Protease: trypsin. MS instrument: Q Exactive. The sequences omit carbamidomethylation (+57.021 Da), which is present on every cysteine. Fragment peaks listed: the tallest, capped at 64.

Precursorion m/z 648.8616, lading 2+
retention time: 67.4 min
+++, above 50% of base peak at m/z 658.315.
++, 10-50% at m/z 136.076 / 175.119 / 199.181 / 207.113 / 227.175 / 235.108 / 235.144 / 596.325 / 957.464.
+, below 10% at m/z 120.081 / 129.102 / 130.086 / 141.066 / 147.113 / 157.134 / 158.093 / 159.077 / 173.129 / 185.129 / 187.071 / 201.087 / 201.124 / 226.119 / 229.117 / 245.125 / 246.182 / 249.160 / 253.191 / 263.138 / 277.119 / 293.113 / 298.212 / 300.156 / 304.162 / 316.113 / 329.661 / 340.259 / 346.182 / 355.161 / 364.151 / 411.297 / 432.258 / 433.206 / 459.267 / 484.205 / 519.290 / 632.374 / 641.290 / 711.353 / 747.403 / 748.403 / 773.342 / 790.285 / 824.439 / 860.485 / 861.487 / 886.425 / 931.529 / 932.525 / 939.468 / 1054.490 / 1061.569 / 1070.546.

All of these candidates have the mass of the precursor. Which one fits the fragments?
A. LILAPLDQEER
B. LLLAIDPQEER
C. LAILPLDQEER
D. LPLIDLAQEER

Choice B, LLLAIDPQEER. Compare the matched b and y ions: 9 for A, 12 for B, 7 for C and 3 for D.

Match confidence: 99%
Annotated peaks: {"y(1) +R": 175.119, "y(2) +E": 304.162, "y(3) +E": 433.206, "y(5) +PQ": 658.315, "y(5)++": 329.661, "y(6) +D": 773.342, "y(7) +I": 886.425, "y(8) +A": 957.464, "y(9) +L": 1070.546, "b(2) +LL": 227.175, "b(3) +L": 340.259, "b(4) +A": 411.297, "y(1)-NH3": 158.093, "y(5)-NH3": 641.290, "a(2)": 199.181, "int(LA-CO)": 157.134, "int(LA)": 185.129, "int(ID-CO)": 201.124, "int(PQ)": 226.119, "int(ID)": 229.117, "int(LLA)": 298.212, "int(AID)": 300.156, "int(PQE)": 355.161, "int(PQEE)": 484.205}